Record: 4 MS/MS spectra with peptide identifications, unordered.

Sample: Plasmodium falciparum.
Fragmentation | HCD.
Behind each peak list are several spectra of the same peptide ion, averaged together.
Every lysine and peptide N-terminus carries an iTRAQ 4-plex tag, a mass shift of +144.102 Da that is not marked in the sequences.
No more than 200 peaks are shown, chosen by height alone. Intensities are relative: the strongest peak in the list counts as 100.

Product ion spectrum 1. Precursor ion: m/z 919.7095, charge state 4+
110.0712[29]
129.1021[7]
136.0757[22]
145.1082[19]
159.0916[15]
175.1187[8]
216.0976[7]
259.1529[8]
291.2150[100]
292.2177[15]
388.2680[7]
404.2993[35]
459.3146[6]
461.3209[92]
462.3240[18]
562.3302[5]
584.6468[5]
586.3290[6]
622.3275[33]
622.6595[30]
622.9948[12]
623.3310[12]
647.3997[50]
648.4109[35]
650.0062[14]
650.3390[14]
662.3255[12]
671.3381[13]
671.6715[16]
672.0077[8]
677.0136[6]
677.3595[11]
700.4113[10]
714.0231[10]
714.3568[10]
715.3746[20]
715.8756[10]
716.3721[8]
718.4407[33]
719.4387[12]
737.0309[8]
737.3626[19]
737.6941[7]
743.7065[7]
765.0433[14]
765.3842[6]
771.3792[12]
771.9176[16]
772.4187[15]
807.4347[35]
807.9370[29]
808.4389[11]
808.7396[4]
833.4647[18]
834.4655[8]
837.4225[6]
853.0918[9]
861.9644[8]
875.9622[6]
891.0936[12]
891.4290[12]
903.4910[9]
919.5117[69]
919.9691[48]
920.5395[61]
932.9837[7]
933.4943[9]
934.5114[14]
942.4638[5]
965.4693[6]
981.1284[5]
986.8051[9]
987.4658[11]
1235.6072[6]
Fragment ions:
y1 +K	291.2150
y2 +I	404.2993
y3 +G	461.3209
y4 +W	647.3997
y5 +A	718.4407
y6 +D	833.4647
y7 +T	934.5114
y10 +DDA	1235.6072
b1 +N	259.1529
b5	700.4113
b9²⁺	586.3290
b11²⁺ +EE	715.3746
b12²⁺ +I	771.9176
b13²⁺ +A	807.4347
b14²⁺ +H	875.9622
b15²⁺ +N	932.9837
b15³⁺	622.3275
b16³⁺ +M(+15.99)	671.3381
b17³⁺ +Q	714.0231
b22³⁺	891.0936
b25³⁺ +ATD	986.8051
int. SQ	216.0976
immonium H	110.0712
immonium W	159.0916
cleaved tag	145.1082
y1+i	292.2177
y3+i	462.3240
b15³⁺+i	622.6595
b15³⁺+2i	622.9948
b15³⁺+3i	623.3310
y4+i	648.4109
b16³⁺+i	671.6715
b16³⁺+2i	672.0077
b17³⁺+i	714.3568
b11²⁺+i	715.8756
b11²⁺+2i	716.3721
y5+i	719.4387
b12²⁺+i	772.4187
b13²⁺+i	807.9370
b13²⁺+2i	808.4389
y6+i	834.4655
b22³⁺+i	891.4290
b15²⁺+i	933.4943
Peptide call: NLSQILSDREEIAHNM(+15.99)QSTLDDATDAWGIK 99%
Bond coverage: 19 of 29

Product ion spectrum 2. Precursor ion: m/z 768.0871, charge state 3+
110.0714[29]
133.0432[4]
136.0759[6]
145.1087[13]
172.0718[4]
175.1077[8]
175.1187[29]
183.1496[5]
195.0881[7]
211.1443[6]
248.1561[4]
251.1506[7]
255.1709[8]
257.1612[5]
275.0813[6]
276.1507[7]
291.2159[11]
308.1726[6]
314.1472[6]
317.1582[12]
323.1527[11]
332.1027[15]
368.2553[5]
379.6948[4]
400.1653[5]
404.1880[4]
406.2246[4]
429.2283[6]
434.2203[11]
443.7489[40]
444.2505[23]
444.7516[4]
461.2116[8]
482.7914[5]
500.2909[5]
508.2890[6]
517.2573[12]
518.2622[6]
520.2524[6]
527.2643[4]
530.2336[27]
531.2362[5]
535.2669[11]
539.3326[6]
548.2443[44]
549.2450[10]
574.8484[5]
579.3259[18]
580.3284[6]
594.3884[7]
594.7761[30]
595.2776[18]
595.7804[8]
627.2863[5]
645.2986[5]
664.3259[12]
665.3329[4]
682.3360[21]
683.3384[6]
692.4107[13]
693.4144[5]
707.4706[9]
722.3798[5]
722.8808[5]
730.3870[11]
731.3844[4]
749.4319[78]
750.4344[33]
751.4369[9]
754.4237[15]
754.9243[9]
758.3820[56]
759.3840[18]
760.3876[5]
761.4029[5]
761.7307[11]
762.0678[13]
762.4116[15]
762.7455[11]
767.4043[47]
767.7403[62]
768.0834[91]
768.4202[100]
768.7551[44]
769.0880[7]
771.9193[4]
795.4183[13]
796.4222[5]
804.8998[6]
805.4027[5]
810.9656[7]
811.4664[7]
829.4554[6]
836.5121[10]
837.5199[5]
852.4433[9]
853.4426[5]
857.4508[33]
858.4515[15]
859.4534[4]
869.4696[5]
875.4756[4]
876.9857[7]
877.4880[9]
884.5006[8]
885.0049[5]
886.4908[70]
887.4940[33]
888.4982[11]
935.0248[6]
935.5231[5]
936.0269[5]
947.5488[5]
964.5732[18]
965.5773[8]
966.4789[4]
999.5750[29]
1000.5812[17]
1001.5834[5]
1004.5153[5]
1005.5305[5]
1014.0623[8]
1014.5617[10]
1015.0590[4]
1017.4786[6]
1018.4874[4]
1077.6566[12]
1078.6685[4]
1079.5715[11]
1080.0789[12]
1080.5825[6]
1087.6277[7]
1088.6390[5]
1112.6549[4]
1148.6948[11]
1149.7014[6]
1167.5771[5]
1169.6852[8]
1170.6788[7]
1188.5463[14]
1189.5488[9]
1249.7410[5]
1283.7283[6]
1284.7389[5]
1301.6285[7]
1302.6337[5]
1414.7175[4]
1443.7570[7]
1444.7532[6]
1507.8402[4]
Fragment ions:
y1 +R	175.1187
y3 +FK	594.3884
y4 +L	707.4706
y5 +E	836.5121
y6 +Q	964.5732
y6²⁺	482.7914
y7 +I	1077.6566
y7²⁺	539.3326
y8 +A	1148.6948
y8²⁺	574.8484
y9 +T	1249.7410
y12 +GNS	1507.8402
y12²⁺	754.4237
y13²⁺ +I	810.9656
y14²⁺ +F	884.5006
y15²⁺ +T	935.0248
y17²⁺ +SA	1014.0623
b1 +M	276.1507
b3 +SA	434.2203
b4 +T	535.2669
b5 +F	682.3360
b6 +I	795.4183
b7 +G	852.4433
b8 +N	966.4789
y6-NH3	947.5488
b4-H2O	517.2573
b5-H2O	664.3259
a1	248.1561
a3	406.2246
precursor-NH3³⁺	762.4116
precursor³⁺	768.0834
int. QELF	518.2622
cleaved tag	145.1087
b5-H2O+i	665.3329
b5+i	683.3384
y12²⁺+i	754.9243
precursor-NH3³⁺+i	762.7455
precursor³⁺+i	768.4202
precursor³⁺+2i	768.7551
precursor³⁺+3i	769.0880
b6+i	796.4222
y13²⁺+i	811.4664
y5+i	837.5199
b7+i	853.4426
y14²⁺+i	885.0049
y15²⁺+i	935.5231
y15²⁺+2i	936.0269
y6+i	965.5773
y17²⁺+i	1014.5617
y17²⁺+2i	1015.0590
y7+i	1078.6685
y8+i	1149.7014
Peptide call: MSATFIGNSTAIQELFKR 99%
Bond coverage: 15 of 17

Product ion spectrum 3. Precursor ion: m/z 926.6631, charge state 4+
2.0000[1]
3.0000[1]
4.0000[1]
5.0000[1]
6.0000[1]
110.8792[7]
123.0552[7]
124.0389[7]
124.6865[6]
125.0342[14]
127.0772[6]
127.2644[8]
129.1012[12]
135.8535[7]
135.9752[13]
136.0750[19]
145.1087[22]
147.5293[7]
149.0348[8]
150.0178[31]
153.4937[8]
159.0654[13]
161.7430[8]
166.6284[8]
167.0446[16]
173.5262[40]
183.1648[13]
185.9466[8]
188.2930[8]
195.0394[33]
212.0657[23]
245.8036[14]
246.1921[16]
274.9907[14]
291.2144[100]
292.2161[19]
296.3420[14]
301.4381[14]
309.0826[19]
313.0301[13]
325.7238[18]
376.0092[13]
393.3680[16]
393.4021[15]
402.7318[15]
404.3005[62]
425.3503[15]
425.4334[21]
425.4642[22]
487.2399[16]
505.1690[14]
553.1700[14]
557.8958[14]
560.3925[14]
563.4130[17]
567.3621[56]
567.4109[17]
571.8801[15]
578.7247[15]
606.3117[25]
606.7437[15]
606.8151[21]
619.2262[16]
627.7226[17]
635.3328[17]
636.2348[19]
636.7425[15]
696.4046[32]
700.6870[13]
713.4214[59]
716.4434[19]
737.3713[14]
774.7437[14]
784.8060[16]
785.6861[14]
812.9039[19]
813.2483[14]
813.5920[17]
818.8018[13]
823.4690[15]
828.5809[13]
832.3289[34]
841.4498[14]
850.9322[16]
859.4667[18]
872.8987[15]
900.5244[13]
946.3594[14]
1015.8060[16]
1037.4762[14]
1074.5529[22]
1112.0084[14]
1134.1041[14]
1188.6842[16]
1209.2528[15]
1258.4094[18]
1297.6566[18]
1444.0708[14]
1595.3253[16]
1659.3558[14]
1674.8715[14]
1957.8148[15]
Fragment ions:
y1 +K	291.2144
y2 +I	404.3005
y3 +Y	567.3621
y4 +E	696.4046
y5 +Y	859.4667
y7 +TN	1074.5529
y8²⁺ +H	606.3117
b3 +NNN	487.2399
y5-H2O	841.4498
immonium Y	136.0750
cleaved tag	145.1087
y1+i	292.2161
y8²⁺+i	606.8151
Peptide call: NNNDNDNNNNNNINM(+15.99)DNNFIHTNYEYIK 90%
Bond coverage: 8 of 27

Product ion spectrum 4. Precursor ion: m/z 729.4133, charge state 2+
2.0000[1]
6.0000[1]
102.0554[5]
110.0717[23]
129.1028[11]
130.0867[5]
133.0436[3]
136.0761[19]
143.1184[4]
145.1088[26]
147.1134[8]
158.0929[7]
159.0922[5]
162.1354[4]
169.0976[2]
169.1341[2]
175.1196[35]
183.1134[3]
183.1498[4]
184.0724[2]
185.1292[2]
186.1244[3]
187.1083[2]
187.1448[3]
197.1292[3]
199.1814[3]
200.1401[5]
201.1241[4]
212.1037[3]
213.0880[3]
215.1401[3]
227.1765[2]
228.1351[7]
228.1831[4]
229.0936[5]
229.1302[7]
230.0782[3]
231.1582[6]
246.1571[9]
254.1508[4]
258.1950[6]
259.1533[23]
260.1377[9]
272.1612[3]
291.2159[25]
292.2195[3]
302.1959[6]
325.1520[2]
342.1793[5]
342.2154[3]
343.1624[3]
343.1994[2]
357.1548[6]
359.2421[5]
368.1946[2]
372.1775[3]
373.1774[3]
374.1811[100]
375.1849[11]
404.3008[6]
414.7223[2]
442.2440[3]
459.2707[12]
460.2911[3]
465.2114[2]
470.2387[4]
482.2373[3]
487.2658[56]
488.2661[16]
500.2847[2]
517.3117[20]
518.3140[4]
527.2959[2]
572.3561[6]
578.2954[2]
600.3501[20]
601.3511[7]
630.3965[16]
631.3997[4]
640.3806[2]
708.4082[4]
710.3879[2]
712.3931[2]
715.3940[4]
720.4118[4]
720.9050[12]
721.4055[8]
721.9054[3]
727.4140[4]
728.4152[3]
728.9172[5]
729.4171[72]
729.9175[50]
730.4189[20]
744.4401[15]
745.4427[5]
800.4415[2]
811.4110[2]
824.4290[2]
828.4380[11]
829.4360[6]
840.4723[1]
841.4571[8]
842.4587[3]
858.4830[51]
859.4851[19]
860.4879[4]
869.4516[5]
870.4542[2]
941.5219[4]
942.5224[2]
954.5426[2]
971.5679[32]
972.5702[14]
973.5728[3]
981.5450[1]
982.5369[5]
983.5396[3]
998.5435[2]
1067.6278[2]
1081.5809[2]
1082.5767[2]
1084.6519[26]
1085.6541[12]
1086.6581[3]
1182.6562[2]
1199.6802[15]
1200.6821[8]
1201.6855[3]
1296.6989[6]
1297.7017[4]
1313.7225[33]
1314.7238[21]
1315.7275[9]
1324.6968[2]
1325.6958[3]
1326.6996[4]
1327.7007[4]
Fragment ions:
y1 +R	175.1196
y2 +A	246.1571
y3 +I	359.2421
y4 +T	460.2911
y5 +G	517.3117
y6 +L	630.3965
y7 +N	744.4401
y8 +N	858.4830
y9 +I	971.5679
y10 +L	1084.6519
y11 +D	1199.6802
b1 +N	259.1533
b2 +D	374.1811
b3 +L	487.2658
b4 +I	600.3501
b6 +NN	828.4380
b7 +L	941.5219
b8 +G	998.5435
y1-NH3	158.0929
y2-NH3	229.1302
y3-NH3	342.2154
y5-NH3	500.2847
y7-NH3	727.4140
y8-H2O	840.4723
y8-NH3	841.4571
y9-NH3	954.5426
y10-NH3	1067.6278
y11-NH3	1182.6562
b2-NH3	357.1548
b3-NH3	470.2387
b6-NH3	811.4110
b9-H2O	1081.5809
a1	231.1582
a3	459.2707
a4	572.3561
a6	800.4415
precursor-H2O²⁺	720.4118
precursor-NH3²⁺	720.9050
precursor²⁺	729.4171
int. IA	185.1292
int. TI-CO	187.1448
int. TI-H2O	197.1292
int. LI-CO	199.1814
int. IN-CO	200.1401
int. TI	215.1401
int. LI	227.1765
int. IN	228.1351
int. NN	229.0936
int. LGT-H2O	254.1508
int. LGT	272.1612
int. INN	342.1793
int. GTIA	343.1994
cleaved tag	145.1088
b2+i	375.1849
b3+i	488.2661
y5+i	518.3140
b4+i	601.3511
y6+i	631.3997
precursor-NH3²⁺+i	721.4055
precursor-NH3²⁺+2i	721.9054
y7-NH3+i	728.4152
precursor²⁺+i	729.9175
precursor²⁺+2i	730.4189
y7+i	745.4427
b6+i	829.4360
y8-NH3+i	842.4587
y8+i	859.4851
y8+2i	860.4879
b7+i	942.5224
y9+i	972.5702
y9+2i	973.5728
b9-H2O+i	1082.5767
y10+i	1085.6541
y10+2i	1086.6581
y11+i	1200.6821
y11+2i	1201.6855
Peptide call: NDLINNLGTIAR 99%
Bond coverage: 11 of 11